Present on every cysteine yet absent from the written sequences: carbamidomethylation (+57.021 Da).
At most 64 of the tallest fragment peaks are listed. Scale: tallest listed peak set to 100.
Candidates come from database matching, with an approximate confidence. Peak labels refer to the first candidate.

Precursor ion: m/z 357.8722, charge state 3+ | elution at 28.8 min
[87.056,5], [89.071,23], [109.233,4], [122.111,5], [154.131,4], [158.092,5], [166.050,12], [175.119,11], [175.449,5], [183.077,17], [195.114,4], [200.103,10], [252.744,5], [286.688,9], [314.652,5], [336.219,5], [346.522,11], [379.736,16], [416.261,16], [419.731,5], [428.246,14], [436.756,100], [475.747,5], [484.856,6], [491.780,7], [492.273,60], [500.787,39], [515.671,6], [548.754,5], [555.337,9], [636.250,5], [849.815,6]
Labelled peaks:
- 87.056: Imm-N
- 158.092: y1-NH3
- 175.119: y1
- 183.077: b2-NH3
- 200.103: b2
- 286.688: y5++
- 336.219: y6++
- 379.736: y7++
- 416.261: y4
- 428.246: y8-NH3++
- 436.756: y8++
- 491.780: y9-H2O++
- 492.273: y9-NH3++
- 500.787: y9++
- 555.337: y5-NH3
Sequence: AQNSVRGLAR [0.99]
Mods: none
Molecular formula: C43H78N18O14
Calculated mass: 1070.5945 Da
Intensity explained: 73%

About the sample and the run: Species listed for the study: Leishmania tarentolae and Trypanosoma cruzi cruzi. Proteolysis was carried out with trypsin. Acquired on Q Exactive.